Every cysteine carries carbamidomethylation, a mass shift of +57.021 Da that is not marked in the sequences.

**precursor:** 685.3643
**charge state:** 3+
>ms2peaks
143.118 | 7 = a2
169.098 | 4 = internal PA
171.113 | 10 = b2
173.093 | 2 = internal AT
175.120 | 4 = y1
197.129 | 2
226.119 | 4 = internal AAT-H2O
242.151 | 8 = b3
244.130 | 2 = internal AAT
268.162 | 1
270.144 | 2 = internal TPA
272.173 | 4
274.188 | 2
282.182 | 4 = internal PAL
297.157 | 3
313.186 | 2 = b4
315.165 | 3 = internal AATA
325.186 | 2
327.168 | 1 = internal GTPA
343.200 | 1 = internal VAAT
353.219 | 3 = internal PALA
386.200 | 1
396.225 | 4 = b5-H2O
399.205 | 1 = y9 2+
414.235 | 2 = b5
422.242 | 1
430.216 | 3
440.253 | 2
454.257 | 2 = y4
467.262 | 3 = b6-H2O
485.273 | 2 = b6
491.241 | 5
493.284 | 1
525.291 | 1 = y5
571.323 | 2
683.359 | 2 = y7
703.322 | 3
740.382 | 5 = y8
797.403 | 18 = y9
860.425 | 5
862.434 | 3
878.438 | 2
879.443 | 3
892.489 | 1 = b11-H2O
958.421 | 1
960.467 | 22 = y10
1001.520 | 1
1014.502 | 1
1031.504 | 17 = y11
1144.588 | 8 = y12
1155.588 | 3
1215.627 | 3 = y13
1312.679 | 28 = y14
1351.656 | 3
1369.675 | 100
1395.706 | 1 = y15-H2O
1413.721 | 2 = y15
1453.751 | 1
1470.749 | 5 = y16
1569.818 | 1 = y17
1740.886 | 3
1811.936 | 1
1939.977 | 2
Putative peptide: AVAATAVGTPALAYGGGTAHAAR, 0.99
Formula: C89H144N28O28
Intensity explained: 53%
Cleavages seen: 18 of 22
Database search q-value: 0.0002
Taxon: Streptomyces rimosus
Measured neutral mass: 2053.071 Da
Stretches of unproven order: A1-V2, G17-T18, H20-A22

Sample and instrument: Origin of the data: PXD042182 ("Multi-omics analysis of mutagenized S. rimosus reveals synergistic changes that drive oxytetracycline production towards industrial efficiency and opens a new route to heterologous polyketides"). Source organism: Streptomyces rimosus subsp. rimosus. The digesting enzyme was trypsin. Source instrument: Q Exactive HF. Fragment peaks have been charge-reduced to 1+ wherever their charge could be determined.